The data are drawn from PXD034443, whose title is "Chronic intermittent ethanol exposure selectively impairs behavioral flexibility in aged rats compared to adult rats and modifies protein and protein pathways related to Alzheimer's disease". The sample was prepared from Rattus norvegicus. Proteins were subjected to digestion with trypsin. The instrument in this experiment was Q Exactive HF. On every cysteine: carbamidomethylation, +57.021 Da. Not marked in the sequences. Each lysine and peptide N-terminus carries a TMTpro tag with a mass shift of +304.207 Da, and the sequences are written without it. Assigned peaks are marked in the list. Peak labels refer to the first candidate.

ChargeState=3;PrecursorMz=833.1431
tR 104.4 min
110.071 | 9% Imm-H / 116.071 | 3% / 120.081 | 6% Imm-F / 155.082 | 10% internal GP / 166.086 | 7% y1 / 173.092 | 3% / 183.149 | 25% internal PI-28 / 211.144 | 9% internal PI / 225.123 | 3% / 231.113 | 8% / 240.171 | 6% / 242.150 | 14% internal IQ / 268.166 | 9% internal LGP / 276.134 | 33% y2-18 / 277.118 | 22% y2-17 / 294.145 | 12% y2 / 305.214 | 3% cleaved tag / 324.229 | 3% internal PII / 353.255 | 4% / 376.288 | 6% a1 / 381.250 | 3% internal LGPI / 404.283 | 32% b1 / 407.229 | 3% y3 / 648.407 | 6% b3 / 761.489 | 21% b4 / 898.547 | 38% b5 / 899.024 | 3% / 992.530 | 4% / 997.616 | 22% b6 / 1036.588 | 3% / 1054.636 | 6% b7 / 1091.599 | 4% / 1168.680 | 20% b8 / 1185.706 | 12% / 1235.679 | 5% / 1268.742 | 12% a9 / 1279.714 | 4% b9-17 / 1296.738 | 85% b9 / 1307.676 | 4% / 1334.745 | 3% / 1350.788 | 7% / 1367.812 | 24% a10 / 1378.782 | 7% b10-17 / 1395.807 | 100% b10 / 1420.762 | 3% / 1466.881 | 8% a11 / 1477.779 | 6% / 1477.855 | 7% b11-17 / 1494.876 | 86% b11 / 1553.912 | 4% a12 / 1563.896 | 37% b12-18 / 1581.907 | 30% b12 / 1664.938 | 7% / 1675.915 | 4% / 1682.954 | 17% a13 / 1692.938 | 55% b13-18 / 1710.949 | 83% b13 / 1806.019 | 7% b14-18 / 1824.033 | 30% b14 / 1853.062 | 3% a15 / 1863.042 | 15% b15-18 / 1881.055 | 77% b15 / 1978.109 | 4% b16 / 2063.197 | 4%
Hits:
1. VPFIHVGNQVVSELGPIIQF, 0.99
Modified residues: only the fixed ones
Mass error: +0.4 ppm
Explained intensity: 91%
From protein: Metaxin 2 (Mtx2, A0A8I5ZX94)
Taxon: Rattus norvegicus
Measured neutral mass: 2496.407 Da